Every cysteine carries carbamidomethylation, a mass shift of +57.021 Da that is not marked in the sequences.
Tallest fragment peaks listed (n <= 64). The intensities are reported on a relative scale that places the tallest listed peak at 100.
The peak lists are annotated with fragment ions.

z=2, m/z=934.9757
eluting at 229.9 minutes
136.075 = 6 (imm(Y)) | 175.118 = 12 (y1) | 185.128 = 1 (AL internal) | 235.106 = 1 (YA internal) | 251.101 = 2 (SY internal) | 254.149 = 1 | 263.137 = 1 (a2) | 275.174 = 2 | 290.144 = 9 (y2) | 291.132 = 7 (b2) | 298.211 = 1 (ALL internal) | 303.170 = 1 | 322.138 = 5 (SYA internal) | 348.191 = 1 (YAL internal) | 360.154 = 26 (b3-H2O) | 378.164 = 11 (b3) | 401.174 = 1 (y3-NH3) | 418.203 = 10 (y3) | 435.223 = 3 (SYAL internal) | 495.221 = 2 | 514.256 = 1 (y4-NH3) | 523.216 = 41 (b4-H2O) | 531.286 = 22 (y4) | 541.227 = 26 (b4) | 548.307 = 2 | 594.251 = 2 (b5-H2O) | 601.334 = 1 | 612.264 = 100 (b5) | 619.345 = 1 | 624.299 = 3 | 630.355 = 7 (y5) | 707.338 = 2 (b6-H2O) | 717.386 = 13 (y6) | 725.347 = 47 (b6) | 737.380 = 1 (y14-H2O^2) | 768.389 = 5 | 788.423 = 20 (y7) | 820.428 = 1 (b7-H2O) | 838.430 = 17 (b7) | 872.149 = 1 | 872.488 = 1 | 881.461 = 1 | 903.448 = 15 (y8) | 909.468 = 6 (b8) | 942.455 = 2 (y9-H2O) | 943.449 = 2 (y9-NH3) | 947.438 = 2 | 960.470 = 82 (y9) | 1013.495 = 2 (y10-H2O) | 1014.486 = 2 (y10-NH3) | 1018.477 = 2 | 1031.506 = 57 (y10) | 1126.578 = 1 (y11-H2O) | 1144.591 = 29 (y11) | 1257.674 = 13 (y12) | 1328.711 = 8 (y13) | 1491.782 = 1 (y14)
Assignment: (fo)-YVSYALLAGDASVLQDR
ID confidence: fairly confident
Molecular formula: C83H129N21O28
Calculated monoisotopic mass: 1867.9316 Da
Intensity explained: 96%
Cleavages seen: 15 of 16
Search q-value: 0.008
Neutral mass: 1867.937 Da
Residues the ladder does not order: Y1-V2

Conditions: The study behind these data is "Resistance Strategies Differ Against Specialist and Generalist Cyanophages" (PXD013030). The sample: organism: Synechococcus; treatment: cyanophage infection. Cleaved with trypsin. MS instrument: Q Exactive | fragmentation: HCD.